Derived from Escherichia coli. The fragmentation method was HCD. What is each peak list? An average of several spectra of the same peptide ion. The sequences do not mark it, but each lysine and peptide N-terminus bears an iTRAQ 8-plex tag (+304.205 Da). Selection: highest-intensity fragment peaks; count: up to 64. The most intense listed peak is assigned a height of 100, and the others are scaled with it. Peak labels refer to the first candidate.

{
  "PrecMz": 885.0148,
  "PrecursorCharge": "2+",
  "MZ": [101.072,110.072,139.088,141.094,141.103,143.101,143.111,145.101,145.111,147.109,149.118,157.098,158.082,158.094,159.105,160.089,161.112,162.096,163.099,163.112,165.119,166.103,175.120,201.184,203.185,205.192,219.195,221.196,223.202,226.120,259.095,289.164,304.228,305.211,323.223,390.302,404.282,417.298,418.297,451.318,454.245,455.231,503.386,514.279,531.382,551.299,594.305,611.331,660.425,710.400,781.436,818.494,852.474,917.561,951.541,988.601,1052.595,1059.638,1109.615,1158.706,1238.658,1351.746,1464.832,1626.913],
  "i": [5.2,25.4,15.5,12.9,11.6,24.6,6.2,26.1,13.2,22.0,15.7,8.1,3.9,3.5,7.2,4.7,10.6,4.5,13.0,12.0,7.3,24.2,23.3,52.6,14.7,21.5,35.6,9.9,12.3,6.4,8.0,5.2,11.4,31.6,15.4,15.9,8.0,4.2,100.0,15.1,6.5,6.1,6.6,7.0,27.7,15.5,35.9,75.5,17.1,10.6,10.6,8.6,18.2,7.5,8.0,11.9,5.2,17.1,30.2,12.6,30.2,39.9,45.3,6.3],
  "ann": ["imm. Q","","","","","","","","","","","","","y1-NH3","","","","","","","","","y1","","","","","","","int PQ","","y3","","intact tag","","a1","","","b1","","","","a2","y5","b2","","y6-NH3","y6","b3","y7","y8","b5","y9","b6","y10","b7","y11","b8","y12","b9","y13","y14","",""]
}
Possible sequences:
1. LIEGTVAAVPPQGGR	99%
Modifications: only the fixed ones
Monoisotopic mass: 1768.0150 Da
Explained intensity: 51%
Bond coverage: 12 of 14
Organism: Escherichia coli